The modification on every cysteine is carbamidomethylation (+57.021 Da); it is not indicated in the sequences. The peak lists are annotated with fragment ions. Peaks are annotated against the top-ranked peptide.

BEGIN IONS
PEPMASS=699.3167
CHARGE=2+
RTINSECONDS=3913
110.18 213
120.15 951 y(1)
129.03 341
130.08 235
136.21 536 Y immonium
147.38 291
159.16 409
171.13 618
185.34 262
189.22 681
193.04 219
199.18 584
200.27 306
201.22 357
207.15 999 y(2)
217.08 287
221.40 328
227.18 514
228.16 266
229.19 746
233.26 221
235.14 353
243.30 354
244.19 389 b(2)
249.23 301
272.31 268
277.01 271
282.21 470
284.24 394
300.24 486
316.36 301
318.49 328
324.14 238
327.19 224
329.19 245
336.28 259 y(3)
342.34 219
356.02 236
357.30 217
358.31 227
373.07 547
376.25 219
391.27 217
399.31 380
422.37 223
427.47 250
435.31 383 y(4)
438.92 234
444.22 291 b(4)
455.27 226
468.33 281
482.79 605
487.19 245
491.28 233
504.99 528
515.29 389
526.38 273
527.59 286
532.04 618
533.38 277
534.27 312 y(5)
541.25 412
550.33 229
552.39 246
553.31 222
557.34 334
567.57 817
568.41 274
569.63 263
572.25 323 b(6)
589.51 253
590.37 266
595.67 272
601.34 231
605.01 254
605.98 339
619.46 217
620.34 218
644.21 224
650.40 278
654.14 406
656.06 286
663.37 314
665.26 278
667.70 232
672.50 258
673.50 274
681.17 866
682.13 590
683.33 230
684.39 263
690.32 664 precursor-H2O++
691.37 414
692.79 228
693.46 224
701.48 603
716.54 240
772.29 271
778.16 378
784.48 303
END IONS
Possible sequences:
  WGEAGAEYVVEST, 0.99
Modifications: none | Chemical formula: C62H88N14O23 | Bonds covered: 8 of 12 | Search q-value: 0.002 | Peptide ends: one end was not made by the enzyme | Order not fixed by the main ion series: W1-G2, E3-A4, G5-A6, E7-Y8

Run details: The sample derives from Mus musculus. Sample details: material: retina; genotype: RhoP23H/WT heterozygous; health: retinitis pigmentosa model (autosomal dominant). Proteins were proteolysed with trypsin. Instrument: Orbitrap Fusion Lumos (fragmentation by HCD). Fragment tolerance: 0.5 m/z.